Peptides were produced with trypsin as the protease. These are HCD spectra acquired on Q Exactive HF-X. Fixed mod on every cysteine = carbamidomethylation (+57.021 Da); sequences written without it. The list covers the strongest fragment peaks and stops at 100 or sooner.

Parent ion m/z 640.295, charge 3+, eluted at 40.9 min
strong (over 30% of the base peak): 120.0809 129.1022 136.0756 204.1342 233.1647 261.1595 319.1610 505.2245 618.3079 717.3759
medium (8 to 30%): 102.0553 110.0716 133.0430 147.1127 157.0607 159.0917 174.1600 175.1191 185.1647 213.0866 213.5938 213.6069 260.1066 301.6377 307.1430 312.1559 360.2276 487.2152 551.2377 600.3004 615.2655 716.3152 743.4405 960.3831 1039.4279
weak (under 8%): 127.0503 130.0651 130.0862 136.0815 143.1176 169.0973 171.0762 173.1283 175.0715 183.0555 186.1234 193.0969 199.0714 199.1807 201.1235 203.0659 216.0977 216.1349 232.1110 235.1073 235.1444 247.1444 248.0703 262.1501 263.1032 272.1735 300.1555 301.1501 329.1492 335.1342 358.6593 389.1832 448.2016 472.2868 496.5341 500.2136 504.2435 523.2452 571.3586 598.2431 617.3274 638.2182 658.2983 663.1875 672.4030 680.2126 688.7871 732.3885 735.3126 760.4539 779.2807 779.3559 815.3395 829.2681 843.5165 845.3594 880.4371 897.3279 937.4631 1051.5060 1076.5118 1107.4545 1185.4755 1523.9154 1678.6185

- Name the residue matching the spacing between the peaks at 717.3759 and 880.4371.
  The peaks are 163.0612 apart, matching tyrosine (Y) with residue mass 163.0633.

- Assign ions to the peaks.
  102.0553 [immonium E]; 120.0809 [immonium F]; 129.1022 [y1-H2O]; 130.0862 [y1-NH3]; 133.0430 [immonium C(cam)]; 136.0756 [immonium Y]; 147.1127 [y1]; 186.1234 [y2-H2O]; 204.1342 [y2]; 216.0977 [int(TN)]; 232.1110 [int(VC-CO)]; 233.1647 [a2]; 248.0703 [int(CS)]; 260.1066 [int(VC)]; 261.1595 [b2]; 300.1555 [int(LGE)]; 301.1501 [y3-H2O]; 319.1610 [y3]; 335.1342 [int(NGY)]; 360.2276 [b3]; 448.2016 [y4]; 487.2152 [y5-H2O]; 505.2245 [y5]; 600.3004 [y6-H2O]; 618.3079 [y6]; 717.3759 [y7]; 880.4371 [y8]; 937.4631 [y9]; 1039.4279 [b9]; 1051.5060 [y10]; 1185.4755 [b10-NH3]

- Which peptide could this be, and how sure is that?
  FIVCSCTNGYVLGEN(+0.98)GK (99%)

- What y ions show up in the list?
  y1, y2, y3, y4, y5, y6, y7, y8, y9 and y10.

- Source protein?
  coagulation factor Xa (f10.L, Q6PAG2), residues 145 to 161.

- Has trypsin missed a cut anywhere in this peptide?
  No missed sites.

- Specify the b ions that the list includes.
  b2, b3 and b9.